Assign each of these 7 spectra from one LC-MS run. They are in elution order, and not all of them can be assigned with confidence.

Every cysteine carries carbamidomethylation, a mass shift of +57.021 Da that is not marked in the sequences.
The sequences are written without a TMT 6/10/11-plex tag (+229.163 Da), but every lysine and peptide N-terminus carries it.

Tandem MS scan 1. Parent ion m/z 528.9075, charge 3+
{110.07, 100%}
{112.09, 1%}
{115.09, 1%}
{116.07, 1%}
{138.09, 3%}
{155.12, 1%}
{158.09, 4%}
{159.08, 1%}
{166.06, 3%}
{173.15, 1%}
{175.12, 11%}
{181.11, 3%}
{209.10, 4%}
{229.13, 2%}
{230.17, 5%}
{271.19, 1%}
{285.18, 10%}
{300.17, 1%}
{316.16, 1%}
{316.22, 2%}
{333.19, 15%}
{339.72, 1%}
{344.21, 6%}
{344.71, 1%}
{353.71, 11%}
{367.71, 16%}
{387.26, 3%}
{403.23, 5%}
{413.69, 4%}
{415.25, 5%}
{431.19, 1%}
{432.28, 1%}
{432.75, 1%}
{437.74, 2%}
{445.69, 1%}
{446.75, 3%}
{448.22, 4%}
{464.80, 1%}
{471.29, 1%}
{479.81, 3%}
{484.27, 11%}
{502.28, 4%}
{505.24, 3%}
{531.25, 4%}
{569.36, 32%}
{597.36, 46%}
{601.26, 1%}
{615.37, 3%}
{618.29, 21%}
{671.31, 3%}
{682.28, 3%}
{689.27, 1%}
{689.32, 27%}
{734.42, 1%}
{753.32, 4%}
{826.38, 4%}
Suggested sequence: NAS[+79.9663]IHASM[+15.9949]DSAR
ID confidence: 0.99
Mass error: +2.6 ppm | From protein: Phospholipid phosphatase-related protein type 4 (Plppr4, Q7TME0) | Location: 433-444 | Observed mass: 1583.701 Da
Peak identities:
  110.07 immonium H
  597.36 b4-98
  689.32 y7-64
  618.29 y6-64
  367.71 b5-98^2
  333.19 y3
  175.12 y1
  484.27 b3-98
  344.21 b1
  230.17 cleaved tag
  415.25 b2
  403.23 b6-98^2
  209.10 int HA
  753.32 y7
  448.22 y4
  413.69 y8-64^2
  158.09 y1-17
  826.38 y8-64
  531.25 y5-64
  682.28 y6
  181.11 int HA-28
  446.75 b7-98^2
  387.26 a2
  229.13 y2-17
  316.22 a1
  316.16 y3-17
  159.08 int AS
  112.09 immonium R-17
  734.42 b5-98
  445.69 y8^2
  431.19 y4-17

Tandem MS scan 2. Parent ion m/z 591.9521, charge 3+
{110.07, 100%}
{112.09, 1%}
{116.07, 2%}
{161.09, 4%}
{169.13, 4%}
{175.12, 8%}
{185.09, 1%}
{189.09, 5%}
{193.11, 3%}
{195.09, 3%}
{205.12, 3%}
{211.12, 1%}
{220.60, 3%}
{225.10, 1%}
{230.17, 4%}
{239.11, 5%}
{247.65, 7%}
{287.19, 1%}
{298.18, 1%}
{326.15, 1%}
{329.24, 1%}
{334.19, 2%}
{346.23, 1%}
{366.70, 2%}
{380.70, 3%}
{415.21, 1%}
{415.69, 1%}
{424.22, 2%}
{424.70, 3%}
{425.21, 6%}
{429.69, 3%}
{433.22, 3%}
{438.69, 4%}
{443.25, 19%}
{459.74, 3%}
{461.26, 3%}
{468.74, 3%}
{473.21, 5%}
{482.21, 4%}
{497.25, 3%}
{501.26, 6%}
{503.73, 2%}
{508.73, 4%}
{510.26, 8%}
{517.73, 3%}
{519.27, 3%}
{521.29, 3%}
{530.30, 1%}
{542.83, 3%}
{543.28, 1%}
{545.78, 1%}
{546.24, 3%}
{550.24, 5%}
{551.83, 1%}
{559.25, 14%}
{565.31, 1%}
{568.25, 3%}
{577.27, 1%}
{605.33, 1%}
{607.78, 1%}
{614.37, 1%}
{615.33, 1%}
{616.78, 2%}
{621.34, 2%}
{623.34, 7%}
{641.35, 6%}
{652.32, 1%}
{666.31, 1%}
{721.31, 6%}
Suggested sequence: GSS[+79.9663]PTHSATPVHTSV
ID confidence: 0.55
Runners-up: GSSPT[+79.9663]HSATPVHTSV (0.30); GS[+79.9663]SPTHSATPVHTSV (0.10); GSSPTHS[+79.9663]ATPVHTSV (0.05)
The fragments leave the site open.
From protein: Phosphatidylinositol-3-phosphate phosphatase MTMR1 (Mtmr1, Q9Z2C4) | Location: 655-669 | Observed mass: 1772.834 Da
Peak identities (best match):
  110.07 immonium H
  443.25 b3-98
  559.25 b9-18^2
  425.21 y4-18
  641.35 b5-98
  721.31 b5-18
  239.11 int TH
  473.21 b7-18^2
  189.09 int TS
  438.69 b6^2
  482.21 b7^2
  508.73 b8-18^2
  230.17 cleaved tag
  161.09 int TS-28
  517.73 b8^2
  468.74 b8-98^2
  568.25 b9^2
  433.22 b7-98^2
  205.12 y2
  519.27 b9-98^2
  429.69 b6-18^2
  334.19 int PVH
  621.34 y6-18
  616.78 b10^2
  326.15 int THS
  346.23 a2
  666.31 b11^2
  607.78 b10-18^2
  225.10 int HS
  287.19 b1
  211.12 int TH-28
  298.18 int TPV

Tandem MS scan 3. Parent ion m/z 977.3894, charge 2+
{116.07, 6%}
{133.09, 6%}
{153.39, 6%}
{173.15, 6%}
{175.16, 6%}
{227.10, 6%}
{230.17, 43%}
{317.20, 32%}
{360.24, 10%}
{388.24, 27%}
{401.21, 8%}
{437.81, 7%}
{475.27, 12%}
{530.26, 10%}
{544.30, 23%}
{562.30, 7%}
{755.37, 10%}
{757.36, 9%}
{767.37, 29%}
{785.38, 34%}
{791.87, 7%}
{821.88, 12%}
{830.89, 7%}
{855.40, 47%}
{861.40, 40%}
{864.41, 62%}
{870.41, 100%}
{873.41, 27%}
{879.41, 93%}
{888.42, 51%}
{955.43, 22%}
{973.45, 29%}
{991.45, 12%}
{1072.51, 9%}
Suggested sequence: SASS[+79.9663]GAEGDVSS[+79.9663]EREP
ID confidence: 0.65
Runners-up: SASS[+79.9663]GAEGDVS[+79.9663]SEREP (0.30)
The fragments leave the site open.
From protein: D-aminoacyl-tRNA deacylase 1 (Dtd1, Q9DD18) | Location: 194-209 | Observed mass: 1952.764 Da
Peak identities (best match):
  230.17 cleaved tag
  785.38 y7-98
  317.20 b1
  973.45 b9-98
  388.24 b2
  544.30 b4-98
  475.27 b3
  530.26 y4
  360.24 a2
  1072.51 b10-98
  401.21 y3
  116.07 y1
  227.10 y2-18

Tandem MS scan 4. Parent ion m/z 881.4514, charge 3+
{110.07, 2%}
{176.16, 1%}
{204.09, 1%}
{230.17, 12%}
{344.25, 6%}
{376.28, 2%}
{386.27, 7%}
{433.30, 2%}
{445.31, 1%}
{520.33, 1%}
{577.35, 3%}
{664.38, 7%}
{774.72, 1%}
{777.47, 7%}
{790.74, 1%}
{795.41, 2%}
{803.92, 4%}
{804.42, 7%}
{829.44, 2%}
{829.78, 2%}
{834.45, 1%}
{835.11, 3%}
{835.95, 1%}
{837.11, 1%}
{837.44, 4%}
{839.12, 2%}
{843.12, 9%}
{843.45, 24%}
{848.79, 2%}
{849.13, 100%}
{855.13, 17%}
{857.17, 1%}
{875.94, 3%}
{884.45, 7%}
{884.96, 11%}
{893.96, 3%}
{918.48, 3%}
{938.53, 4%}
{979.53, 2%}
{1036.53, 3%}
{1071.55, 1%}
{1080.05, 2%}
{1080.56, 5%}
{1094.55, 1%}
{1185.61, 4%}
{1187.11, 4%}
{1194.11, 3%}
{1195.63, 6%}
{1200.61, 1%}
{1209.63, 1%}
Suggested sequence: RS[+79.9663]PASIDRQNTQSDISGSGK
ID confidence: 0.70
Runners-up: RSPAS[+79.9663]IDRQNTQSDISGSGK (0.25)
The fragments leave the site open.
From protein: Signal-induced proliferation-associated 1-like protein 1 (Sipa1l1, Q8C0T5) | Location: 1180-1199 | Observed mass: 2641.332 Da
Peak identities (best match):
  230.17 cleaved tag
  884.96 b14-98^2 isotope
  884.45 b14-98^2
  386.27 b1
  777.47 y6
  664.38 y5
  804.42 y13^2 isotope
  1080.56 y19-98^2 isotope
  938.53 b7-98
  803.92 y13^2
  577.35 y4
  875.94 b13^2
  1036.53 y18-18^2
  433.30 y2
  1080.05 y19-98^2
  795.41 y13-17^2
  848.79 p-98^3
  979.53 y8
  376.28 y1
  520.33 y3

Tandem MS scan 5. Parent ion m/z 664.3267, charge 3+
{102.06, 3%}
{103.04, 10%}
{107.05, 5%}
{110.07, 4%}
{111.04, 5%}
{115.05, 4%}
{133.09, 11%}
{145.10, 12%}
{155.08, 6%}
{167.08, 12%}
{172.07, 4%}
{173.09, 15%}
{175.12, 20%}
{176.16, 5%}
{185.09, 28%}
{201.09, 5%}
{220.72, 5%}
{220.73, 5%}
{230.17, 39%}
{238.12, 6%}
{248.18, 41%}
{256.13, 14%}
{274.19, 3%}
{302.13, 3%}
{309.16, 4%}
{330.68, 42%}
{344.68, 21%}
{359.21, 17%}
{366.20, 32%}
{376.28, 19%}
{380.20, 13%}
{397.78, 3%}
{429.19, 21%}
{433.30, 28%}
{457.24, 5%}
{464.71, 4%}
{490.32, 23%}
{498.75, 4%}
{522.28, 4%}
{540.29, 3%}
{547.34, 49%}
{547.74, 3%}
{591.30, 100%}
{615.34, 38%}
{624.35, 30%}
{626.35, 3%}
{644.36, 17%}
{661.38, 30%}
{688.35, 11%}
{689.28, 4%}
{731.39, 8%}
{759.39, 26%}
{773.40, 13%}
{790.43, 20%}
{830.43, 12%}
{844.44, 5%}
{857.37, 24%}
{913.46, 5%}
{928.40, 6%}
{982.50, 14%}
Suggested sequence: EYS[+79.9663]PAATTAENGGGK
ID confidence: 0.99
Mass error: +6.6 ppm | From protein: Sodium/potassium-transporting ATPase subunit alpha-2 (Atp1a2, Q6PIE5) | Location: 8-22 | Observed mass: 1989.958 Da
Peak identities:
  591.30 b3-98
  547.34 y4
  230.17 cleaved tag
  661.38 y5
  433.30 y2
  759.39 b5-98
  857.37 b5
  490.32 y3
  790.43 y6
  376.28 y1
  644.36 y5-17
  359.21 b1
  173.09 int AT
  773.40 y6-17
  830.43 b6-98
  145.10 int AT-28
  688.35 b4-98
  155.08 int AT-18
  928.40 b6
  201.09 int AE
  844.44 y7-17
  522.28 b2
  689.28 b3
  115.05 int GG
  172.07 int NG
  302.13 int TAE
  102.06 immonium E

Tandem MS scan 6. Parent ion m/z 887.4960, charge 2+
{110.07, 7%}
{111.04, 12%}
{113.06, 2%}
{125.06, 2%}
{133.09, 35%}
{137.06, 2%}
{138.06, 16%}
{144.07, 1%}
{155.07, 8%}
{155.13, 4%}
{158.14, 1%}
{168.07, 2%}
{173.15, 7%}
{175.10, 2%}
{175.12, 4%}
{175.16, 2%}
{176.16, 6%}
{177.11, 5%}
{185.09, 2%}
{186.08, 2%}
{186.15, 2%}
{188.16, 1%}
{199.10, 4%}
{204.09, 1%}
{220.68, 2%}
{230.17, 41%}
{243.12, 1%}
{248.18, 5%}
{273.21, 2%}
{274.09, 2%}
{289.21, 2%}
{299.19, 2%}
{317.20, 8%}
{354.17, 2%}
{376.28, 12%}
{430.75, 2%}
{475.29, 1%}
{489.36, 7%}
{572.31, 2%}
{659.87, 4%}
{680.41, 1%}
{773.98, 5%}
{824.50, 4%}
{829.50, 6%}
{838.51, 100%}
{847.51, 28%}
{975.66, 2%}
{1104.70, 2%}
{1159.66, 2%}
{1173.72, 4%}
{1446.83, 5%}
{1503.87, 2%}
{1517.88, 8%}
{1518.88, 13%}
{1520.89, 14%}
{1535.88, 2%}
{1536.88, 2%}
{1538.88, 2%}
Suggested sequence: SWS[+79.9663]EKELK
ID confidence: 0.99
Mass error: +5.2 ppm | From protein: CUGBP Elav-like family member 2 (Celf2, Q9Z0H4) | Location: 50-57 | Observed mass: 1772.977 Da
Peak identities:
  838.51 p-98^2
  230.17 cleaved tag
  376.28 y1
  317.20 b1
  489.36 y2
  1173.72 y6-98
  289.21 a1
  572.31 b3-98
  975.66 y4
  1104.70 y5
  680.41 y7-98^2
  475.29 a2

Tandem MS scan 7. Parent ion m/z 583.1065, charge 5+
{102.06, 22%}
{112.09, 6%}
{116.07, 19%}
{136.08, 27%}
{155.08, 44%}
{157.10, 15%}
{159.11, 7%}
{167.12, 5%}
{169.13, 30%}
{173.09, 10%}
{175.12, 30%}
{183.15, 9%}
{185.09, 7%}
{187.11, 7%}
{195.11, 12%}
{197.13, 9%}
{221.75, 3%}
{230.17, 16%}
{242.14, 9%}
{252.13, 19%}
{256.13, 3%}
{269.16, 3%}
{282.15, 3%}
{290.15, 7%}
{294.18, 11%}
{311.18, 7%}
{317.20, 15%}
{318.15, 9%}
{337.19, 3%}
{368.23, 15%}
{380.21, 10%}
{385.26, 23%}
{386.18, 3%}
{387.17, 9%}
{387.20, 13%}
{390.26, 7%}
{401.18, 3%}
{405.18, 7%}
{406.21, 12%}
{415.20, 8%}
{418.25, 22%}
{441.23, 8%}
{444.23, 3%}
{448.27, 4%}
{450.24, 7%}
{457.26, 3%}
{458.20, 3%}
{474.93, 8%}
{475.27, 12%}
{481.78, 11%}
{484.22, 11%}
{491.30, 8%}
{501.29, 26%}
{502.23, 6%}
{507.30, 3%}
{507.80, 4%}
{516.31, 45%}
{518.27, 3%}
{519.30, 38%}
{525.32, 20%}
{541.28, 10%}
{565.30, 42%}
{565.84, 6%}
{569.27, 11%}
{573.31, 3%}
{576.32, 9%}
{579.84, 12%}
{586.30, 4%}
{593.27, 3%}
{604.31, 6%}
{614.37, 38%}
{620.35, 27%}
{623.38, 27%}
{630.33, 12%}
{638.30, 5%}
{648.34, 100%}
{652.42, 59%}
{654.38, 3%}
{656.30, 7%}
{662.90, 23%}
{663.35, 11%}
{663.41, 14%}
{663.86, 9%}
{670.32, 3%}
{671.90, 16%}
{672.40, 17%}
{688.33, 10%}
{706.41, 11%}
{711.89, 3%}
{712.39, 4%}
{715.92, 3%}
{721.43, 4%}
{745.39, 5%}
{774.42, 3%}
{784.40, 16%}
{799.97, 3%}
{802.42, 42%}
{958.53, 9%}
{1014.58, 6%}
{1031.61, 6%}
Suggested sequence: STTEPGPPGYSVSPPVPGRS[+79.9663]PGLPIR
ID confidence: 0.99
Mass error: +4.0 ppm | From protein: Hepatic and glial cell adhesion molecule (Hepacam, Q640R3) | Location: 333-358 | Observed mass: 2910.496 Da
Peak identities:
  648.34 b4
  652.42 y6
  516.31 y10-98^2
  155.08 int PG
  565.30 y10^2
  802.42 b6
  519.30 b3
  614.37 y12-98^2
  175.12 y1
  169.13 int PV-28
  136.08 immonium Y
  620.35 a4
  501.29 b3-18
  662.90 y13-98^2
  385.26 y3
  102.06 immonium E
  418.25 b2
  252.13 int PGP
  784.40 b6-18
  230.17 cleaved tag
  157.10 int SP-28
  368.23 y3-17
  317.20 b1
  406.21 int PGPPG
  630.33 b4-18
  195.11 int PP
  706.41 y14-98^2
  294.18 int PPV
  569.27 int PGPPGY
  197.13 int PV
  318.15 int PGY
  491.30 a3
  474.93 y13^3
  415.20 int PPGY
  187.11 int SV
  390.26 a2
  311.18 int PGR
  405.18 int PGYS
  185.09 int SP
  159.11 int SV-28
  565.84 y11-98^2
  502.23 int PPGYS
  112.09 immonium R-17
  1031.61 y10-98
  745.39 b5
  167.12 int PP-28
  712.39 y13^2 isotope
  721.43 y7-98
  774.42 a6
  711.89 y13^2
  282.15 int SPP
  507.30 int PVPGR

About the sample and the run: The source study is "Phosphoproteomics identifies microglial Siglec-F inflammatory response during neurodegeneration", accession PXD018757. The material is from Mus musculus. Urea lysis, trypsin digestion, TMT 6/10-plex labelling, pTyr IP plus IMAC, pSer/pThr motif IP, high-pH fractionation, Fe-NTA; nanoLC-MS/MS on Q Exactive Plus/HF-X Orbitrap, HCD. Sample details: method: TMT labelled, phosphopeptide enrichment, LC-MS/MS. Proteins were proteolysed with trypsin. MS/MS fragmentation: HCD.